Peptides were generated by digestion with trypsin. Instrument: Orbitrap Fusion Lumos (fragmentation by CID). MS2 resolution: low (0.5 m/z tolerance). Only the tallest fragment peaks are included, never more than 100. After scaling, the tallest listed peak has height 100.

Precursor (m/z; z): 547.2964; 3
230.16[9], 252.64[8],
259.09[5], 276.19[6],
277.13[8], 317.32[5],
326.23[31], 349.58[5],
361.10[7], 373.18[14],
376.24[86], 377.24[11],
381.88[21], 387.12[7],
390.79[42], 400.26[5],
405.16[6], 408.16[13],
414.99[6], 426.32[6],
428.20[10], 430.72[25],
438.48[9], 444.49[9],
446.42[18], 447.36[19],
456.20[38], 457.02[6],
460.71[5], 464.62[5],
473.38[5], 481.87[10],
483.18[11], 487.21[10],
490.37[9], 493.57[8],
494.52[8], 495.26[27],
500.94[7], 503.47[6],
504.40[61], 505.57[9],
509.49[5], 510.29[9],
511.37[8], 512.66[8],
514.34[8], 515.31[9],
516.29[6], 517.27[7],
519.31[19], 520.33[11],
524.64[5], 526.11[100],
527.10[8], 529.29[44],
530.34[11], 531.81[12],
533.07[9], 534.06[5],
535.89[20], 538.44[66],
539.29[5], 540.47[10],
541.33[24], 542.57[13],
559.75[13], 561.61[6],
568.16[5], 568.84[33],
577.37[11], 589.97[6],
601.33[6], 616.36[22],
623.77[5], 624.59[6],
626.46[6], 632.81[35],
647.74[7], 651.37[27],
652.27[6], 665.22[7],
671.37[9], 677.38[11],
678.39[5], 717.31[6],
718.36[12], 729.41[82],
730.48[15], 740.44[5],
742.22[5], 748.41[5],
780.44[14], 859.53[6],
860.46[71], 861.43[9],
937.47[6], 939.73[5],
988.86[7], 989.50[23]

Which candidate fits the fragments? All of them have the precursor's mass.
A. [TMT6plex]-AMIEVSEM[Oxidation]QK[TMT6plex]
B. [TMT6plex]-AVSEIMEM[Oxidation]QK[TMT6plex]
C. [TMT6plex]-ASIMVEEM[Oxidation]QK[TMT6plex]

B, that is, [TMT6plex]-AVSEIMEM[Oxidation]QK[TMT6plex].

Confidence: 99%
Peaks accounted for: y3++ = 326.23 | y1+ = 376.24 | y1+ isotope = 377.24 | y4++ = 390.79 | b2+ = 400.26 | b6++ = 430.72 | y5++ = 456.20 | b7++ = 495.26 | y2+ = 504.40 | y2+ isotope = 505.57 | prec-H2O+++ = 541.33 | b8-H2O++ = 559.75 | b8++ = 568.84 | y7++ = 577.37 | b4+ = 616.36 | b9++ = 632.81 | y3+ = 651.37 | y3+ isotope = 652.27 | b5+ = 729.41 | b5+ isotope = 730.48 | y4+ = 780.44 | b6+ = 860.46 | b6+ isotope = 861.43 | b7+ = 989.50